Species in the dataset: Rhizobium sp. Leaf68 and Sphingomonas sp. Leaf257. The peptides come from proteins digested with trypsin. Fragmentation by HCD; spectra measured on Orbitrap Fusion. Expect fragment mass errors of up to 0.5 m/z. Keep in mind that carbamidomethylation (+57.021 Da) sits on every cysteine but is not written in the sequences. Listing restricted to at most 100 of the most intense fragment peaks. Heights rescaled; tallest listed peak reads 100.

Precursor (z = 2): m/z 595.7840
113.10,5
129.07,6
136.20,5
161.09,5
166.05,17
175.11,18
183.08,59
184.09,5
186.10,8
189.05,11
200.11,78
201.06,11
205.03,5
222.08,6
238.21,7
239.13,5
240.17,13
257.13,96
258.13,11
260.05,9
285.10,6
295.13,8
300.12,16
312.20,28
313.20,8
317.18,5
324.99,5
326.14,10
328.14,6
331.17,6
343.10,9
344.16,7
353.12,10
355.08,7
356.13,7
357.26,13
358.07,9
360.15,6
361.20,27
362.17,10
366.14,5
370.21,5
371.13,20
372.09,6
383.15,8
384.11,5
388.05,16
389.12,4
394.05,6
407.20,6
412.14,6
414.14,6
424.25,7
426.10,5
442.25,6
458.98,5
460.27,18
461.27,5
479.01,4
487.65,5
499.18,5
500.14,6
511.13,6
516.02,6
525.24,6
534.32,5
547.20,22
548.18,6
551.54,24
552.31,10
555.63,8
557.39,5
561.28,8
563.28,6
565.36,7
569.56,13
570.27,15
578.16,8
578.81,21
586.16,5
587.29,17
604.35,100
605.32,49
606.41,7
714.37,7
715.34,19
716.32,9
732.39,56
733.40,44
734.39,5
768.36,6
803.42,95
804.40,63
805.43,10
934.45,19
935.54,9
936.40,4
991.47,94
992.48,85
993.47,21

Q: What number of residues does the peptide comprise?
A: Peptide length = 12 residues.

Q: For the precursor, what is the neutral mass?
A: In daltons, 1189.553, from (m/z − 1.00728) × 2.

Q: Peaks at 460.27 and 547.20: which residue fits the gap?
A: Delta = 86.93; match: serine (S) (residue mass 87.03).

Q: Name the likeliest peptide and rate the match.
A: AQGMAQGSVGER
Probability correct: 99%
Not ruled out: none

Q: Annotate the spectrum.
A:
y6: 604.35
b3: 257.13
y8: 803.42
y10: 991.47
b2: 200.11
y8 isotope: 804.40
b2-NH3: 183.08
y7: 732.39
y6 isotope: 605.32
y3: 361.20
y5: 547.20
b4-NH3: 371.13
y7-NH3: 715.34
y9: 934.45
y1: 175.11
y4: 460.27
b4: 388.05
b6-NH3: 570.27
b3-NH3: 240.17
y9 isotope: 935.54
y7-NH3 isotope: 716.32
y5 isotope: 548.18
a4: 360.15
b4-NH3 isotope: 372.09
y4 isotope: 461.27
b4-H2O: 370.21
b4 isotope: 389.12

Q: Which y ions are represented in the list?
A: y1, y3, y4, y5, y6, y7, y8, y9 and y10.

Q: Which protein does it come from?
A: DUF885 family protein (N4G62_18025, A0ABU5LVG9, Sphingomonas sanguinis), residues 323 to 334.

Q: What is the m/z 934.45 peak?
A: m/z 934.45 is identified as y9, representing the last 9 residues (MAQGSVGER), charge 1+.

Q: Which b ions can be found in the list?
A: b2, b3 and b4.